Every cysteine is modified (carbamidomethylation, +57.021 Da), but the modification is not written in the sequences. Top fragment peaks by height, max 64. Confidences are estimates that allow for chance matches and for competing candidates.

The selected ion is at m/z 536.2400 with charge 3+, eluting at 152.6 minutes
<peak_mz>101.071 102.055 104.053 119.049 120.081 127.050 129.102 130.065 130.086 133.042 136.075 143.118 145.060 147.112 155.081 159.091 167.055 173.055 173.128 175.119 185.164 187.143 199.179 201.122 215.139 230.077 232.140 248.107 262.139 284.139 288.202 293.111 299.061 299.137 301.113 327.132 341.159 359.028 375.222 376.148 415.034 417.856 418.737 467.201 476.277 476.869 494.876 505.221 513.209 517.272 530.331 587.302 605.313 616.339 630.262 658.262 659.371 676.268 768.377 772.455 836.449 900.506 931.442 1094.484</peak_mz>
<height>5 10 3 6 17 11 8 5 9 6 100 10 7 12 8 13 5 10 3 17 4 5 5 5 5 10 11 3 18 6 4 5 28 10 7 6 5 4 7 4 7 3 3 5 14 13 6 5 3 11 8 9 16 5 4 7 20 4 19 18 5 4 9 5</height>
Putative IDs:
#1 GDGPWYYYETIDK (confidence 99%)
Elemental formula: C76H99N15O24 | Calculated mass: 1605.6987 Da | Matched intensity: 55% | Backbone bonds with an ion: 11 of 12
Peak annotations: E immonium (102.055) | y1-H2O (129.102) | y1-NH3 (130.086) | Y immonium (136.075) | a2 (145.060) | y1 (147.112) | internal GP (155.081) | W immonium (159.091) | b2 (173.055) | internal TI-CO (187.143) | internal TI (215.139) | b3 (230.077) | y2 (262.139) | internal PW (284.139) | internal YE (293.111) | a4 (299.137) | b4 (327.132) | internal GPW (341.159) | y3 (375.222) | y4 (476.277) | b5 (513.209) | y5-H2O (587.302) | y5 (605.313) | b6-H2O (658.262) | b6 (676.268) | y6 (768.377) | y7 (931.442) | y8 (1094.484)

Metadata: Organism of origin: Homo sapiens. Recorded for this sample: material: colorectal tissue, microdissected cells (FFPE); clinical group: normal mucosa. Proteolysis: trypsin. The experiment used HCD for fragmentation.